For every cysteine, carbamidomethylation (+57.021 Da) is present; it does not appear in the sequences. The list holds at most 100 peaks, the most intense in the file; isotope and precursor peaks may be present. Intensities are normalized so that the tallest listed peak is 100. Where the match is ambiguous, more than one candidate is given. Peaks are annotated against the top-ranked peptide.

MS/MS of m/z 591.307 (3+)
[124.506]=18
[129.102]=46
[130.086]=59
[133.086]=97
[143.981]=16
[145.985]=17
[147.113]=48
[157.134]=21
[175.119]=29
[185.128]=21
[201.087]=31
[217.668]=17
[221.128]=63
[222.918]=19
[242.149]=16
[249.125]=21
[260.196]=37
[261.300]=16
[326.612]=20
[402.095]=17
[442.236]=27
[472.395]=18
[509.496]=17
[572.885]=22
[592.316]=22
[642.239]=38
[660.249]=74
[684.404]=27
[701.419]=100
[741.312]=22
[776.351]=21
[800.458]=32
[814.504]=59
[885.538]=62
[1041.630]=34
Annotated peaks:
| m/z | ion |
|---|---|
| 147.113 | y1 +K |
| 260.196 | y2 +L |
| 701.419 | y6 |
| 814.504 | y7 +L |
| 885.538 | y8 +A |
| 660.249 | b7 |
| 130.086 | y1-NH3 |
| 642.239 | b7-H2O |
| 741.312 | b8-H2O |
| 129.102 | a2 |
| 157.134 | internal AL-CO |
| 185.128 | internal AL |
| 201.087 | internal EA |
| 242.149 | internal LQ |
Peptide call: VGSEGDDVQALQEALLK (confidence 90%)
Mods: none | Chemical formula: C75H126N20O29 | Bond coverage: 6 of 16 | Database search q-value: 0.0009 | Precursor neutral mass: 1770.899 Da | Residues whose order the peaks leave open: V1-D7, V8-Q9, Q12-L15

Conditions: The origin of the sample is Arabidopsis thaliana. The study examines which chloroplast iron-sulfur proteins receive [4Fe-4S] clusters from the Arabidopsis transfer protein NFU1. Sample details: material: seedlings; time: 14 days; extract: anti-GFP co-immunoprecipitate. Peptides were produced with trypsin as the protease. MS/MS acquired on Q Exactive. The peak lists were processed by MaxQuant, which moves fragments of known charge to their 1+ m/z.